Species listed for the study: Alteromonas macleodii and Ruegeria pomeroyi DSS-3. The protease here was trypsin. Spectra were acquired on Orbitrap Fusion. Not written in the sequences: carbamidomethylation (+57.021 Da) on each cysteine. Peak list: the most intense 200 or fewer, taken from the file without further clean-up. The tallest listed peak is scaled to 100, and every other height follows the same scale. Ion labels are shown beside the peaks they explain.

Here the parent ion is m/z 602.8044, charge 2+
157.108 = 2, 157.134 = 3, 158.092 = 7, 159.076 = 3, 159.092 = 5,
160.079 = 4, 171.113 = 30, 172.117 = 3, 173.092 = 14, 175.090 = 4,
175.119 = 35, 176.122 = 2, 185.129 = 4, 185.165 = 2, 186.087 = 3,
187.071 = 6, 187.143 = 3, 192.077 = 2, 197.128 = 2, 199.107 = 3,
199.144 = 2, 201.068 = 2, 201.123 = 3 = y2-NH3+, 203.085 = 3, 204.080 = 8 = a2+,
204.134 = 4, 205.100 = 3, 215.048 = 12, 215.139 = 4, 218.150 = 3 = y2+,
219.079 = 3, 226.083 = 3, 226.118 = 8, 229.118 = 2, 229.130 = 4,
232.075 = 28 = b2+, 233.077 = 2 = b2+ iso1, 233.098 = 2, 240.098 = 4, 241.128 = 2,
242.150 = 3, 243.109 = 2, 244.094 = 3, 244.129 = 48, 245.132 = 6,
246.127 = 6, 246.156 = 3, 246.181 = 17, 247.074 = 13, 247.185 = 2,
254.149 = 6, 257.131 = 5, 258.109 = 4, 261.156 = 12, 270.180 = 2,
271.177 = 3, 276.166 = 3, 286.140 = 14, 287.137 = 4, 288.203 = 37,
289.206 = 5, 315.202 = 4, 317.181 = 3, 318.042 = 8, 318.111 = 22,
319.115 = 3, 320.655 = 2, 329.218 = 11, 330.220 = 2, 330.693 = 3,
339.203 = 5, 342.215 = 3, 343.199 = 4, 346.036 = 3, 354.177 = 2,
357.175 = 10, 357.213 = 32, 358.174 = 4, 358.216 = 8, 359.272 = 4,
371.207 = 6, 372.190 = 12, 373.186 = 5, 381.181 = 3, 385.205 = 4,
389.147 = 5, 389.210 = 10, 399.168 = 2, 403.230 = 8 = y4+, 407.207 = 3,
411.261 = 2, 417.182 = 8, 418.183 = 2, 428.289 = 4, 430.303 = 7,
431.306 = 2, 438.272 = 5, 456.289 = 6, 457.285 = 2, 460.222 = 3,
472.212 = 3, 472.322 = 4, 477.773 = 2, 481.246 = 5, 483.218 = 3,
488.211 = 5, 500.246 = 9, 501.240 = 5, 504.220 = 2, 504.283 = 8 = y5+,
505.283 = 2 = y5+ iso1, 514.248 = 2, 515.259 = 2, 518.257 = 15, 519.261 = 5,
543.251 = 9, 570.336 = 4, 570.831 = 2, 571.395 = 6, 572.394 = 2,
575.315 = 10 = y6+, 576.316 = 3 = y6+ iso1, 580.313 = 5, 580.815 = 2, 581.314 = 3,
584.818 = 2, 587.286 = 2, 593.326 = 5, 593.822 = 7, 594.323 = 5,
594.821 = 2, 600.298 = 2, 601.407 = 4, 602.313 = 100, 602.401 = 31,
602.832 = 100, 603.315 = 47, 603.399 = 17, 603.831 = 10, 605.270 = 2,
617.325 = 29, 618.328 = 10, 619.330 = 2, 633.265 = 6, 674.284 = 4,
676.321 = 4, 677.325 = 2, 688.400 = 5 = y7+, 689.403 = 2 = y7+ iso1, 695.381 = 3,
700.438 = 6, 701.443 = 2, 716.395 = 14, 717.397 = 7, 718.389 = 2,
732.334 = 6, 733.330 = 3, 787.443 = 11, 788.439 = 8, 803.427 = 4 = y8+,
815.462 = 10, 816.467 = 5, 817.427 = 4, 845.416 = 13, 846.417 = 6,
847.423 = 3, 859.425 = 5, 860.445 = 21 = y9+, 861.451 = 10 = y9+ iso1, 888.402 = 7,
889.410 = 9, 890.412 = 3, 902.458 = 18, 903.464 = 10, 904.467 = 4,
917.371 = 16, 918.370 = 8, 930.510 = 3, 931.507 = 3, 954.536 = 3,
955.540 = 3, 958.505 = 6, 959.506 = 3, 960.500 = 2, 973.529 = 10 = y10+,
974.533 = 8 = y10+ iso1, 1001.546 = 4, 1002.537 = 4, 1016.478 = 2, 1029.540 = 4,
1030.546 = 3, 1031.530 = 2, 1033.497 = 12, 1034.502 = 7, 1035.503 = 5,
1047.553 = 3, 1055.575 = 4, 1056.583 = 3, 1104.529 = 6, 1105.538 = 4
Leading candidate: ACIGDIATGQAK (confidence 90%)
Modifications: only the fixed ones
Theoretical neutral mass: 1203.5918 Da
Error: +2.1 ppm
Taxon: Ruegeria pomeroyi
Measured neutral mass: 1203.594 Da
Order not shown by the fragments: A1-C2, G9-Q10, A11-K12
Likely also present: VAMDAVVEQNK, charge 2, m/z 602.31; its peaks: b2+ 171.11, y2+ 261.16, b4+ 417.18, y4+ 518.26, b6+ 587.29, y5+ 617.33, y6+ 716.40, y8+ 902.46, y9+ 1033.50, y10+ 1104.53